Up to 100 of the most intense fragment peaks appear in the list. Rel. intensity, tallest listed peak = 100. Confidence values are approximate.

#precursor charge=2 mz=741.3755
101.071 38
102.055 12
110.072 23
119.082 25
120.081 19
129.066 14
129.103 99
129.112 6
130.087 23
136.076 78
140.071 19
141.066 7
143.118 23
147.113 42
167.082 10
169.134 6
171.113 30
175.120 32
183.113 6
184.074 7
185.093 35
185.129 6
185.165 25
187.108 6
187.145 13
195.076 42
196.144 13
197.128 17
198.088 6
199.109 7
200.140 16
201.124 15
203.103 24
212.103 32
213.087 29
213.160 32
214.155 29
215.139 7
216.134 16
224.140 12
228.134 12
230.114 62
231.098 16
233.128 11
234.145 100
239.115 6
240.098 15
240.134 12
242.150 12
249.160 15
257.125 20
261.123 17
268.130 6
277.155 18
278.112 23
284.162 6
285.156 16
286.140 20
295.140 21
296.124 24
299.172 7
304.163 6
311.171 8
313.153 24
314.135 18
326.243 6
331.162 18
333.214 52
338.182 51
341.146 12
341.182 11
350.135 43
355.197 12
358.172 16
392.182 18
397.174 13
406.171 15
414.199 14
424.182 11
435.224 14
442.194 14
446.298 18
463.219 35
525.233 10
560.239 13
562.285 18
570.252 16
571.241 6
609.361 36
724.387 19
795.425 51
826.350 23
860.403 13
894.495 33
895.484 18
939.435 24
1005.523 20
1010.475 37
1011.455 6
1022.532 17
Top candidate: ETTQQVADYLVSK - 99%
Modified residues: none
Molecular formula: C64H104N16O24
Calculated monoisotopic mass: 1480.7409 Da
Mass error: -3.0 ppm
Share of listed intensity explained: 45%
Backbone bonds with an ion: 9 of 12
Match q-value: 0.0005
Protein's organism: Neurospora crassa
Neutral mass: 1480.736 Da
Stretches of unproven order: E1-T2, T3-Q5
Peak identities: 234.145 -> y_2; 129.103 -> y_1-H2O; 136.076 -> Imm-Y; 333.214 -> y_3; 795.425 -> y_7; 350.135 -> internal ADY; 147.113 -> y_1; 101.071 -> Imm-Q; 609.361 -> y_5; 463.219 -> internal ADYL; 894.495 -> y_8; 213.087 -> b_2-H2O; 203.103 -> a_2; 313.153 -> internal TTQ-H2O; 130.087 -> y_1-NH3; 286.140 -> internal VAD; 1005.523 -> y_9-NH3; 724.387 -> y_6; 392.182 -> internal DYL; 331.162 -> internal TTQ; 314.135 -> b_3-H2O; 446.298 -> y_4; 358.172 -> internal TQQ; 231.098 -> b_2; 216.134 -> y_2-H2O; 570.252 -> b_5-H2O; 442.194 -> b_4-H2O; 414.199 -> internal QVAD; 102.055 -> a_1; 299.172 -> internal QVA; 571.241 -> b_5-NH3

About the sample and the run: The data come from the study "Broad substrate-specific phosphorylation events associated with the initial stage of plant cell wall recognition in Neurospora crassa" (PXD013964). Derived from Neurospora crassa. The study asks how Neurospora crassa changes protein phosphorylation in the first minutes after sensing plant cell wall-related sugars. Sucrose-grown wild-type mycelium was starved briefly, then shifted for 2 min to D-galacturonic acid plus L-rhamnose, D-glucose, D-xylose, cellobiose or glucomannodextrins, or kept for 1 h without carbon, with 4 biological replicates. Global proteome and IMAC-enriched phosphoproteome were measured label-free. The digest was prepared with trypsin. Instrument = Q Exactive.